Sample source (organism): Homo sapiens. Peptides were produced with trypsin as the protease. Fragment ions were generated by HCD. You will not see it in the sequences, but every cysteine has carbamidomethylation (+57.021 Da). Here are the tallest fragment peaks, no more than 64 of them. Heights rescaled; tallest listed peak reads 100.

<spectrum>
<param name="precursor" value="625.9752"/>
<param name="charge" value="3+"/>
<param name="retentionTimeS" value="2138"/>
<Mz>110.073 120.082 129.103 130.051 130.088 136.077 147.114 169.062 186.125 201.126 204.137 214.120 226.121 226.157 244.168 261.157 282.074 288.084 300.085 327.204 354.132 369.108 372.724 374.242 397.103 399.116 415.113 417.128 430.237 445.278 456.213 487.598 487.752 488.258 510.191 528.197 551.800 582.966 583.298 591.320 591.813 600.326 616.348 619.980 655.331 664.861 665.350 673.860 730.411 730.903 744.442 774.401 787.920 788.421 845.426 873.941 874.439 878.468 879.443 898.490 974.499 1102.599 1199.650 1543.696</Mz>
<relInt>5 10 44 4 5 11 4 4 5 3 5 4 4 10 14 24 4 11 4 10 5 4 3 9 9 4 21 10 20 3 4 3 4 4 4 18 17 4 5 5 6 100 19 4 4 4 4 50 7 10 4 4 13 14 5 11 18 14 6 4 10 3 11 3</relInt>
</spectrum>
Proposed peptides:
* [+42.0106]-SGDDLFPKDDKGNAIGGK	near certain, 99%
Chemical formula: C80H126N22O30
Mass error: +1.5 ppm
Intensity explained: 75%
Precursor neutral mass: 1874.904 Da
Stretches of unproven order: G12-N13
Marked peaks:
  147.114 y(1)
  204.137 y(2)
  261.157 y(3)
  374.242 y(4)
  445.278 y(5)
  616.348 y(7)
  744.442 y(8)
  372.724 y(8)^2
  430.237 y(9)^2
  974.499 y(10)
  487.752 y(10)^2
  1102.599 y(11)
  551.800 y(11)^2
  1199.650 y(12)
  600.326 y(12)^2
  673.860 y(13)^2
  730.411 y(14)^2
  787.920 y(15)^2
  845.426 y(16)^2
  873.941 y(17)^2
  582.966 y(17)^3
  130.051 b(1)
  417.128 b(4)
  129.103 y(1)-H2O
  130.088 y(1)-NH3
  186.125 y(2)-H2O
  591.320 y(12)-H2O^2
  591.813 y(12)-NH3^2
  664.861 y(13)-H2O^2
  665.350 y(13)-NH3^2
  169.062 b(2)-H2O
  399.116 b(4)-H2O
  619.980 precursor-H2O^3
  226.157 PK internal
  288.084 GDD internal
  456.213 PKDD internal
  120.082 immonium F
  488.258 y(10)^2 M+1
  583.298 y(17)^3 M+1
  788.421 y(15)^2 M+1
  874.439 y(17)^2 M+1